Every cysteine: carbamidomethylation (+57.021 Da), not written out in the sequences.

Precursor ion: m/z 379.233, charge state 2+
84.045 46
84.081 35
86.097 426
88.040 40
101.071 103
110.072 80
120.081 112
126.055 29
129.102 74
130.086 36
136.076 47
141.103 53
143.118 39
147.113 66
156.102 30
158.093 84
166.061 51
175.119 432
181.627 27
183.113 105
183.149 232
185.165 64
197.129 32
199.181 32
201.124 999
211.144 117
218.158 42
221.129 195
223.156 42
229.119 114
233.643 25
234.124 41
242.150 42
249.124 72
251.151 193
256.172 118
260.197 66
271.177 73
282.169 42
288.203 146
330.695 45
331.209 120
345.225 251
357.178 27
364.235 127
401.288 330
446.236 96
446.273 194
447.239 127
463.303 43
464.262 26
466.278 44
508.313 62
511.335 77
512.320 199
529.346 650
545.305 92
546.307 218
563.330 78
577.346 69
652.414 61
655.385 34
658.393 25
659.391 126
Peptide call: DLAIGLR (75%)
Observed mass: 756.451 Da
Peak labels: 175.12 is y_1+ +R, 288.20 is y_2+ +L, 345.23 is y_3+ +G, 529.35 is y_5+ +AI, 229.12 is b_2+ +DL, 158.09 is y_1-NH3+, 271.18 is y_2-NH3+, 512.32 is y_5-NH3+, 88.04 is a_1+, 201.12 is a_2+, 242.15 is internal AIG, 86.10 is imm. L/I

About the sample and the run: The sample comes from Cricetulus griseus. Recorded for this sample: strain: CHO-K1GS (non-antibody producing); material: cell pellet; medium: CD FortiCHO with 4 mM L-glutamine; treatment: cycloheximide before harvest; dose: 100 µg/ml for 5 min; time: 96 h (exponential phase). Proteolysis: trypsin. Instrument: Orbitrap Eclipse, HCD.